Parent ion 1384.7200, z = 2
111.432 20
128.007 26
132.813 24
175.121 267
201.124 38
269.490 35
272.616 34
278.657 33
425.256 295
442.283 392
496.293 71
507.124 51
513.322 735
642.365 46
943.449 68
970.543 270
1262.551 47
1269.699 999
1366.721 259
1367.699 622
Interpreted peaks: 1269.699 y12 | 513.322 y5 | 1367.699 b11-NH3 | 442.283 y4 | 425.256 y4-NH3 | 970.543 y9 | 175.121 y1 | 1366.721 b11-H2O | 496.293 y5-NH3 | 642.365 y6 | 201.124 internal LS
Candidate: [Carbamyl]-RQATQVLQEMRDLGELSQEAPGLR (good, 90%)
Modified residues: carbamylation on the N-terminus; Precursor mass error: +7.9 ppm

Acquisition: Origin (species): Homo sapiens. Frag. method: HCD.